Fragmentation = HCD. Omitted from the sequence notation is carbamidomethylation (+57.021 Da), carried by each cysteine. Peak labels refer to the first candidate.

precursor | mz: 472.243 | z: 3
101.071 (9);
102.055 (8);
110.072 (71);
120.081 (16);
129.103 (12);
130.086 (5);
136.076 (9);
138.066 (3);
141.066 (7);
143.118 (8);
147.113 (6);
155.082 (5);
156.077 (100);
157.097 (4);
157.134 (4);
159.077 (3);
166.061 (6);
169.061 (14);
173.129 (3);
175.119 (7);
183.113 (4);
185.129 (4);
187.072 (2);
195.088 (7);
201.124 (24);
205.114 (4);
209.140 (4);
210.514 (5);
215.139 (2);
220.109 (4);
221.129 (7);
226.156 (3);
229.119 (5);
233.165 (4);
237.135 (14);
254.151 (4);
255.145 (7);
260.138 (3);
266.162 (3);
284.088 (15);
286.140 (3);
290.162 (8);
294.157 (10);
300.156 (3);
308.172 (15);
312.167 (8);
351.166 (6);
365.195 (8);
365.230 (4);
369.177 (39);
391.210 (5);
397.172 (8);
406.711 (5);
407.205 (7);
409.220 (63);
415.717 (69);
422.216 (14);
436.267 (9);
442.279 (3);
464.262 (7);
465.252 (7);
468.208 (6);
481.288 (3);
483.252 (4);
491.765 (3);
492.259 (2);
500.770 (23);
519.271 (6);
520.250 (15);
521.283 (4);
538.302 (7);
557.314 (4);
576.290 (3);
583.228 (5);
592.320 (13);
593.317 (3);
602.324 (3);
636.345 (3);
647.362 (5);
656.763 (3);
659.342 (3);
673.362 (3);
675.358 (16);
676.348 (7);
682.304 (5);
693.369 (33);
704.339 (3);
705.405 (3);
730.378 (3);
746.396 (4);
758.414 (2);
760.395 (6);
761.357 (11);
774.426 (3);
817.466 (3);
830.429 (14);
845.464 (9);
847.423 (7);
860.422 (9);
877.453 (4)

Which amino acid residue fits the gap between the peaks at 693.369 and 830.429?
The observed gap, 137.060, agrees with the residue mass of histidine (H), 137.059.

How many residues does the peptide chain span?
14 residues in total.

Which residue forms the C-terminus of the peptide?
Histidine, H.

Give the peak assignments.
y1 +H (156.08); y2 +V (255.15); y3 +G (312.17); y4 +P (409.22); y4^2 (205.11); y6 +VQ (636.35); y7 +G (693.37); y8 +H (830.43); y8^2 (415.72); y9^2 +V (465.25); y10^2 +A (500.77); y11^2 +I (557.31); b2 +EG (187.07); y1-H2O (138.07); y2-H2O (237.14); y3-H2O (294.16); y4-H2O (391.21); y5-NH3 (520.25); y7-NH3 (676.35); y8-NH3^2 (407.21); y10-NH3^2 (492.26); b2-H2O (169.06); b3-H2O (284.09); b4-H2O (397.17); b5-H2O (468.21); b7-H2O (704.34); b8-H2O (761.36); b9-H2O (860.42); a1 (102.06); a2 (159.08); GV-CO internal (129.10); PG internal (155.08); GV internal (157.10); IA-CO internal (157.13); IA internal (185.13); HG internal (195.09); DI-CO internal (201.12); DI internal (229.12); PGV internal (254.15); GDI internal (286.14); DIA internal (300.16); AVH internal (308.17); AVHG internal (365.20); HGVQ internal (422.22); imm. Q (101.07); imm. H (110.07)

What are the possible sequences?
1) EGDIAVHGVQPGVH - 0.99

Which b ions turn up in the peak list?
b2.

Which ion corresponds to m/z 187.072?
The ion b2 accounts for m/z 187.072: the first 2 residues (EG), charge 1+.